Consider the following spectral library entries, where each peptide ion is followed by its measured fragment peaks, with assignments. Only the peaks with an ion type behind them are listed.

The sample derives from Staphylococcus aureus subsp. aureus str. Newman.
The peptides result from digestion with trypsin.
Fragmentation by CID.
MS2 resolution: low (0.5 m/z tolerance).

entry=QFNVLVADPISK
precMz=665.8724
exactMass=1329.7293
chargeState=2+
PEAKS
276.1 (3) b2
373.2 (6) b3-NH3
444.3 (22) y4
472.3 (14) b4-NH3
489.3 (5) b4
559.4 (11) y5
584.5 (4) b5-H2O
585.4 (13) b5-NH3
602.4 (6) b5
630.4 (34) y6
656.9 (100) precursor-H2O^2
684.4 (9) b6-NH3
701.5 (6) b6
729.5 (30) y7
754.6 (4) b7-H2O
772.5 (3) b7
824.5 (3) y8-H2O
842.6 (33) y8
869.5 (7) b8-H2O
887.5 (5) b8
941.6 (6) y9
1055.7 (8) y10
Conf.: confident